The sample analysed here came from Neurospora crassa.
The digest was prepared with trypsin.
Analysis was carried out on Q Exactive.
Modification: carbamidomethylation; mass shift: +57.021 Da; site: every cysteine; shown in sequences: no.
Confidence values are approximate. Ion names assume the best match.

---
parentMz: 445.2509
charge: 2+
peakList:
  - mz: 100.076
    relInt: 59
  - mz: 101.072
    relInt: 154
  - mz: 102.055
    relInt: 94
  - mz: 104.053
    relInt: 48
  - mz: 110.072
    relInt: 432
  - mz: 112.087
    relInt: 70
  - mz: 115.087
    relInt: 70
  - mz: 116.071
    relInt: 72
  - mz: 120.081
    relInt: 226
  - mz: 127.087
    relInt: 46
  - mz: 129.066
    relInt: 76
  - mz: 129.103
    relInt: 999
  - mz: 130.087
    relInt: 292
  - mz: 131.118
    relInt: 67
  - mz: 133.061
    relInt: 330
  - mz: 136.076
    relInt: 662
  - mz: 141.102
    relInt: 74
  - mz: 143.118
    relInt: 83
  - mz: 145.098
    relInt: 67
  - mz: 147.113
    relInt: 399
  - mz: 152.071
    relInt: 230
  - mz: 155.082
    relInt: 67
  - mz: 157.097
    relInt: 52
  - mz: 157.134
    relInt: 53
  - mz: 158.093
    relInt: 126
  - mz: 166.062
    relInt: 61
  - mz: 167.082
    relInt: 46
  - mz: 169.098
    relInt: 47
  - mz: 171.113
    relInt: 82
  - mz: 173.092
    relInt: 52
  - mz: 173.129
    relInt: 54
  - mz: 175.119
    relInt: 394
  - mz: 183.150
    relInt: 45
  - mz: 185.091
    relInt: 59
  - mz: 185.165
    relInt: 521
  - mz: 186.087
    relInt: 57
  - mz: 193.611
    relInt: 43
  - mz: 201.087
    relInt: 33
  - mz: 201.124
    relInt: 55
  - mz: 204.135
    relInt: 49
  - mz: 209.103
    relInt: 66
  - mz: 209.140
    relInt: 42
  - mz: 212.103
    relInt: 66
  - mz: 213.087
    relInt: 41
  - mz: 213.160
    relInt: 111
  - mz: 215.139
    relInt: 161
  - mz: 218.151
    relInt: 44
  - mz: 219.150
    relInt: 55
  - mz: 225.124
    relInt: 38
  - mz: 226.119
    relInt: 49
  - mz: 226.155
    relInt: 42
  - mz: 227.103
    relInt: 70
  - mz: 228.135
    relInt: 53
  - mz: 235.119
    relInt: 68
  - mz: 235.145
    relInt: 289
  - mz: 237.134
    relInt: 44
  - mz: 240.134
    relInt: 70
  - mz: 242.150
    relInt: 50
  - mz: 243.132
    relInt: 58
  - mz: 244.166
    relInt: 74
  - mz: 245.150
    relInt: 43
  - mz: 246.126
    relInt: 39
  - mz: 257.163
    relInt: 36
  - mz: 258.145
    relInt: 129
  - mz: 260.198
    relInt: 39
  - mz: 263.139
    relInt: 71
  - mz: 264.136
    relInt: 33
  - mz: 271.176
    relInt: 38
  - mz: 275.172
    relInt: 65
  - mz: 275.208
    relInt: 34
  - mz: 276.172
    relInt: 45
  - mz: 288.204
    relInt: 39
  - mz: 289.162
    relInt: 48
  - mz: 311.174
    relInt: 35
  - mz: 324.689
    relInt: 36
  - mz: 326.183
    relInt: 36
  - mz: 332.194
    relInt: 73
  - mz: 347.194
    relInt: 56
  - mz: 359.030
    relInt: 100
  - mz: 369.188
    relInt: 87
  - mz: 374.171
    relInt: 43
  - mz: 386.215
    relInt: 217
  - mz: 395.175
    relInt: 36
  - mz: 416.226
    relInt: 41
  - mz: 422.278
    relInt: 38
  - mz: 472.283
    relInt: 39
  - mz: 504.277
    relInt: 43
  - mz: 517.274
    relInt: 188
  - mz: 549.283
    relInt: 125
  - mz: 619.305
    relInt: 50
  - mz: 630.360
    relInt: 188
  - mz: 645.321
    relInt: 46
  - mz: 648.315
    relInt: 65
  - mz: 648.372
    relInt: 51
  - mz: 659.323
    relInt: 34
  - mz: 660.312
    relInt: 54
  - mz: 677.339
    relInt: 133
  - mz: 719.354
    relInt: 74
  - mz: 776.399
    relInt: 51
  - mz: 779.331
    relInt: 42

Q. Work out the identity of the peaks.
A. y1 = 175.119, y3 = 289.162, y4 = 386.215, y4++ = 193.611, y5 = 549.283, y6 = 677.339, y7 = 776.399, b2 = 213.160, b4 = 504.277, y1-NH3 = 158.093, y4-NH3 = 369.188, y6-NH3 = 660.312, a2 = 185.165, int(PGG) = 212.103, immonium Q = 101.072, immonium R-NH3 = 112.087, immonium Y = 136.076

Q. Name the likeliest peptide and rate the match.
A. IVQYPGGR
ID confidence: good, 90%

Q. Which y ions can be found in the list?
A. y1, y3, y4, y5, y6 and y7.

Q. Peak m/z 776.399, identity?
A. Ion: y7. m/z: 776.399. Corresponds to the last 7 residues (VQYPGGR), charge 1+.

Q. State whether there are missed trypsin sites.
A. None.

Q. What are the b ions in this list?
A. b2 and b4.